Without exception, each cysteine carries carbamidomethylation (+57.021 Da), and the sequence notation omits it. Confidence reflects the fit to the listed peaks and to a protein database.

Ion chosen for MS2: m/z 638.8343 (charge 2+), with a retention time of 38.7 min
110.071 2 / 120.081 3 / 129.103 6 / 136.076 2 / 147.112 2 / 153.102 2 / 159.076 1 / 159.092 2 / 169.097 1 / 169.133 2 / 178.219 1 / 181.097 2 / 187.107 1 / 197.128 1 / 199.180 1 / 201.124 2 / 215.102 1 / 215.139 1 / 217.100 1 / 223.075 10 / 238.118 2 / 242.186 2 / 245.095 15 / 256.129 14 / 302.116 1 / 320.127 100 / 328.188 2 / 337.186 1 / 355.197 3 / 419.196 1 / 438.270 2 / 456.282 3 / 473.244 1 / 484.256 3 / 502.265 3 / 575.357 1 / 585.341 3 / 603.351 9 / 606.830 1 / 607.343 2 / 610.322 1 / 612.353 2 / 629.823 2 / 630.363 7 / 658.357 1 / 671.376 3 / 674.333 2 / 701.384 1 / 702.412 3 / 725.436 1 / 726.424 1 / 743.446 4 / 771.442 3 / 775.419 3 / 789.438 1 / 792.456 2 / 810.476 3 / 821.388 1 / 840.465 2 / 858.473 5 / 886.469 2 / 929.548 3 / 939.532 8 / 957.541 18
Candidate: VDLKFPASVPM(ox)G
Reliability: 0.99
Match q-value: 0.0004; Observed mass: 1275.654 Da; Termini: one end was not made by the enzyme; Residues whose order the peaks leave open: V1-D2, P6-A7, M11-G12
Identified fragments: immonium F at 120.081, y2-CH4SO at 159.076, internal PA at 169.097, internal VP-CO at 169.133, a2 at 187.107, internal VP at 197.128, b2 at 215.102, internal PM(ox)-CO at 217.100, y2 at 223.075, internal LK at 242.186, internal PM(ox) at 245.095, y3-CH4SO at 256.129, y3-H2O at 302.116, y3 at 320.127, b3 at 328.188, y4-CH4SO at 355.197, y4 at 419.196, b4-H2O at 438.270, b4 at 456.282, a5 at 575.357, b5-H2O at 585.341, b5 at 603.351, parent-CH4SO^2 at 606.830, y7-CH4SO at 610.322, a7 at 743.446, b7 at 771.442, y8 at 821.388, b8-H2O at 840.465, b8 at 858.473, a9 at 929.548, b9-H2O at 939.532, b9 at 957.541

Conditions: The sample: run type: standard; material: synthetic tryptic peptide pool. Instrument and fragmentation method: Orbitrap Fusion ETD, HCD. No biological sample was used; the peptides were synthesised.